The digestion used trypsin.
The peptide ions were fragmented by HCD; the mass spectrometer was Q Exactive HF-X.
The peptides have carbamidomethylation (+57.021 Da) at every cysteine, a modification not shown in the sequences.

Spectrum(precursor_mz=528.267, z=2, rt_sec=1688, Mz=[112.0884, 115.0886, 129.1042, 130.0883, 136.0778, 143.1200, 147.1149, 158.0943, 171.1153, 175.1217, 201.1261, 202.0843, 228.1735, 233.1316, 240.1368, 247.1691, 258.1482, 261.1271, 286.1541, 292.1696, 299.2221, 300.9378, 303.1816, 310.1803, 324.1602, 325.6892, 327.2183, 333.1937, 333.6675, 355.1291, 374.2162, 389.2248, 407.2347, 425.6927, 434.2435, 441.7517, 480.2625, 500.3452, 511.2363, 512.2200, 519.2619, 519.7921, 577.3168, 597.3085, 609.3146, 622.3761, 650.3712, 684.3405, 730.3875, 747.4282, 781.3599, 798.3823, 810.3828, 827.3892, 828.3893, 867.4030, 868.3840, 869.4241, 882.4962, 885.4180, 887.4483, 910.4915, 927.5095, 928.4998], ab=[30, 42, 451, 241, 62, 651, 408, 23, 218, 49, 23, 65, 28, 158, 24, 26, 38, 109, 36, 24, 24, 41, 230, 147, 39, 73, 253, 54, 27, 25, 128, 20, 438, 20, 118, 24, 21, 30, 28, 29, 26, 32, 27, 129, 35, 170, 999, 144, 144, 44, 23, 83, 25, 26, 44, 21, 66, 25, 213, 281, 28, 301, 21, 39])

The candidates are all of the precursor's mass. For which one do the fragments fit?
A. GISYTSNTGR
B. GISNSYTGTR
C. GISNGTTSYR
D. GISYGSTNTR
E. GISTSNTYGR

B, peptide GISNSYTGTR. Matched fragment ions of the b and y series: 6 for A, 9 for B, 6 for C, 5 for D and 5 for E.

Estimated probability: 0.99
Matched peaks:
ion	m/z
imm. R-NH3	112.09
imm. Y	136.08
a2	143.12
y1-NH3	158.09
b2	171.12
y1	175.12
b3-H2O	240.14
b3	258.15
y3	333.19
y6-H2O++	333.67
y4	434.24
prec-H2O++	519.26
y5	597.31
y6	684.34
y7-NH3	781.36
y7	798.38
y8-H2O	867.40
y8-NH3	868.38
y8	885.42
Probable co-eluting peptide: AVRPPEPYK/2 at m/z 528.80, with y1 147.11, y2 310.18, b3 327.22, y3 407.23, b6 650.37, y6 730.39, b7 747.43, b8 910.49